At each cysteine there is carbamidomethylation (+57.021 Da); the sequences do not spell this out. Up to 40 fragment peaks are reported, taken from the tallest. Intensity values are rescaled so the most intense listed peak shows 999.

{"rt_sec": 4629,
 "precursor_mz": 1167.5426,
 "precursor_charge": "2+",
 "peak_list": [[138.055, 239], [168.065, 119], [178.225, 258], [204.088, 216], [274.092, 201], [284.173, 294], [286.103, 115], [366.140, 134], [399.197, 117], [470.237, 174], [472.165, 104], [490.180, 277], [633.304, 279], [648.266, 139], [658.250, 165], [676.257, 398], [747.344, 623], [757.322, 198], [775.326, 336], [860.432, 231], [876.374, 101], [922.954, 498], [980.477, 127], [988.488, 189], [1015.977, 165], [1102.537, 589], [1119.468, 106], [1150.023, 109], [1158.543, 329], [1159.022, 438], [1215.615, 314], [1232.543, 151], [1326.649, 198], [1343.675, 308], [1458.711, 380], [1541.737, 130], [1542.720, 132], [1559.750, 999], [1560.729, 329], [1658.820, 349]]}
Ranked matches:
1. SSEADWVTDQLNQINYADHK: 0.99
Chemical formula: C100H148N28O37
Monoisotopic mass: 2333.0560 Da
Precursor mass error: +6.3 ppm
Cleavages seen: 16 of 19
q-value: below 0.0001
Residues the ladder does not order: S1-E3, H19-K20
Marked peaks:
mz,ion
284.173,y2
286.103,b3-18
399.197,y3
470.237,y4
472.165,b5-18
490.180,b5
633.304,y5
648.266,a6
658.250,b6-18
676.257,b6
747.344,y6
757.322,b7-18
775.326,b7
860.432,y7
876.374,b8
922.954,y15^2+
980.477,y16^2+
988.488,y8
1015.977,y17^2+
1102.537,y9
1119.468,b10
1158.543,precursor-18^2+
1159.022,precursor-17^2+
1215.615,y10
1232.543,b11
1326.649,y11-17
1343.675,y11
1458.711,y12
1541.737,y13-18
1542.720,y13-17
1559.750,y13
1658.820,y14

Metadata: For digestion, trypsin was used. Peptides were fragmented with HCD and the spectra were recorded on Orbitrap Fusion Lumos.